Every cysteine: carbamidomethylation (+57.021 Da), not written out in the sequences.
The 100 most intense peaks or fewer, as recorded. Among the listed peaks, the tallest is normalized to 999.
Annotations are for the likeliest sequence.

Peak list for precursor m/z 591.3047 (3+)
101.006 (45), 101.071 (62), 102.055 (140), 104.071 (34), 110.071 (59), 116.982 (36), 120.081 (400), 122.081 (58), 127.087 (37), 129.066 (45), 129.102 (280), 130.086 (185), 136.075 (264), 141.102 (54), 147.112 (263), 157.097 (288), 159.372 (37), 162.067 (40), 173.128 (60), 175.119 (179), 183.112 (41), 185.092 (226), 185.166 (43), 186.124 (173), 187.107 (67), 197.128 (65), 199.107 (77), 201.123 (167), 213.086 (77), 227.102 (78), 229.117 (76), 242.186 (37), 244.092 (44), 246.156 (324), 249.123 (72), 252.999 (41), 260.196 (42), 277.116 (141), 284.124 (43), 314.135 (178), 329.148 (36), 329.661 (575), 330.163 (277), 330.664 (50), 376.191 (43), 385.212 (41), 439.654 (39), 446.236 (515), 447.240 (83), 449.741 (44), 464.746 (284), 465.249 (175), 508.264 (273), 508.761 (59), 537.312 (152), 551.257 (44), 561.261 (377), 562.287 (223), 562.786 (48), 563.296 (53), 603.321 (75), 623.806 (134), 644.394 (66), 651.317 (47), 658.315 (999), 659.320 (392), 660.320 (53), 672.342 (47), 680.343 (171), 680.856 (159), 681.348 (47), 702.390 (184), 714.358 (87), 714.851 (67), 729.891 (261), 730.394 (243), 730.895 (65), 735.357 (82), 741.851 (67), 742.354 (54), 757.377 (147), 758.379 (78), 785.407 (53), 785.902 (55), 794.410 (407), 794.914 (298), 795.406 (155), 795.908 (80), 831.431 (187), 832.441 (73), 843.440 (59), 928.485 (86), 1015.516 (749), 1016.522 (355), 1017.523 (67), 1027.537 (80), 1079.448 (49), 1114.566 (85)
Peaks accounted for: 175.12 y1 +R, 246.16 y2 +A, 446.24 y4 +AE, 561.26 y5 +D, 658.32 y6 +P, 329.66 y6++, 757.38 y7 +V, 623.81 y11++, 729.89 y13++ +VL, 794.41 y14++ +E, 185.09 b2 +SP, 314.14 b3 +E, 1015.52 b9, 508.26 b9++, 785.41 y14-H2O++, 157.10 a2, 197.13 VP internal, 199.11 PE-CO internal, 201.12 EV-CO internal, 213.09 PD internal, 227.10 PE internal, 229.12 EV internal, 284.12 PDA internal, 102.06 imm(E), 120.08 imm(F), 330.16 y6++ 13C, 330.66 y6++ 13C2, 447.24 y4 13C, 508.76 b9++ 13C, 659.32 y6 13C, 660.32 y6 13C2, 730.39 y13++ 13C, 730.90 y13++ 13C2, 758.38 y7 13C, 785.90 y14-H2O++ 13C, 794.91 y14++ 13C, 1016.52 b9 13C, 1017.52 b9 13C2
Likeliest peptide: SPEVLRAFDVPDAEAR, almost certain, 99%
Molecular formula: C77H122N22O26; Calculated mass: 1770.8901 Da; Precursor mass error: +1.2 ppm; Source protein: Chloride channel CLIC-like protein 1 (CLCC1, Q96S66); Location: 438-453; Taxon: Homo sapiens; Order not fixed by the main ion series: S1-P2, V4-L5, R6-D9, A13-E14

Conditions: Origin (species): Homo sapiens. The sample: method: Q Exactive, LC-MS/MS. Cleavage enzyme: trypsin. Acquired with HCD fragmentation.